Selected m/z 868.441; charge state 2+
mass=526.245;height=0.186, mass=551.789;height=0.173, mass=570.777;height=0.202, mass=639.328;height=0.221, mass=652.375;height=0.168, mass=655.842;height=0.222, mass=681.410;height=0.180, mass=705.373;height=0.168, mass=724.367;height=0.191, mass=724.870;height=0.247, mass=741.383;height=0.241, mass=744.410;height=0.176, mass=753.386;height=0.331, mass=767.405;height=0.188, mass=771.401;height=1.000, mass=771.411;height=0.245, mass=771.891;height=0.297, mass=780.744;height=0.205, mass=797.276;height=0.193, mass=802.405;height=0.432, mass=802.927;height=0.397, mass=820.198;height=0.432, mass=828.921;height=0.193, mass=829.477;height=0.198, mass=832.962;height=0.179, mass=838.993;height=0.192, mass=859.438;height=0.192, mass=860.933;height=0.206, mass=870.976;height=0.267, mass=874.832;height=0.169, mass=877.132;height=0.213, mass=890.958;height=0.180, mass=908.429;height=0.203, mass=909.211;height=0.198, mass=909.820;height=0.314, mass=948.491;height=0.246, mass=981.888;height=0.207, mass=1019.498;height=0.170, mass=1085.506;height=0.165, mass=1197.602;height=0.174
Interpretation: GHPSFLTTQDIHLGVN (confident, 99%)
Modified residues: none; Bonds covered: 8 of 15; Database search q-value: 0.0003; Protein's organism: Mus musculus; Precursor neutral mass: 1734.867 Da
Peak identities: 771.40 (y14++); 802.41 (b15++); 724.87 (b13++ iso1); 639.33 (b6); 859.44 (precursor-H2O++); 724.37 (b13++); 767.41 (y7); 526.25 (b5); 1197.60 (b11); 652.38 (y6)

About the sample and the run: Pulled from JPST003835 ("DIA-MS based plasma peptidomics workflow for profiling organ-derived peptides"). The sample derives from Mus musculus. Sample conditions: material: liver; extract: endogenous peptide extract. The peptides were not produced by a protease digestion step. These spectra were measured on timsTOF HT.